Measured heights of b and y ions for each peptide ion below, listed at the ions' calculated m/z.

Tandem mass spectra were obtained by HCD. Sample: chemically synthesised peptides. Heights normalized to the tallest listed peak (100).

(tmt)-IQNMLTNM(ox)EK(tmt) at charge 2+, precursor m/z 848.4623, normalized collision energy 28
343.25, 77% [b1]
376.28, 100% [y1]
471.31, 40% [b2]
505.32, 16% [y2]
585.36, 27% [b3]
652.35, 14% [y3]
716.40, 35% [b4]
766.40, 10% [y4]
829.48, 36% [b5]
867.44, 25% [y5]
930.53, 15% [b6]
980.53, 14% [y6]
1044.57, 12% [b7]
1225.61, 8% [y8]
1320.65, 8% [b9]
1353.67, 14% [y9]

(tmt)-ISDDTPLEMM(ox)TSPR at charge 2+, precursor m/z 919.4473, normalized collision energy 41
175.12, 27% [y1]
272.17, 34% [y2]
343.25, 44% [b1]
359.20, 42% [y3]
430.29, 16% [b2]
460.25, 19% [y4]
545.31, 46% [b3]
660.34, 100% [b4]
738.33, 2% [y6]
761.39, 61% [b5]
858.44, 5% [b6]
971.52, 20% [b7]
1100.57, 25% [b8]
1231.61, 5% [b9]

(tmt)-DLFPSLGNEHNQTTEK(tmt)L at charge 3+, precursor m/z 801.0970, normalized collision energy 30
345.20, 80% [b1]
458.28, 54% [b2]
489.36, 32% [y2]
600.33, 58% [y8^2]
605.35, 100% [b3]
618.40, 25% [y3]
670.35, 67% [b10^2]
719.45, 48% [y4]
727.37, 71% [b11^2]
750.39, 30% [y11^2]
789.43, 62% [b5]
791.40, 60% [b12^2]
820.50, 75% [y5]
841.92, 12% [b13^2]
898.97, 35% [y14^2]
902.52, 21% [b6]
948.56, 46% [y6]
959.54, 15% [b7]
972.50, 13% [y15^2]
1062.60, 65% [y7]
1073.58, 35% [b8]
1199.66, 20% [y8]
1202.63, 59% [b9]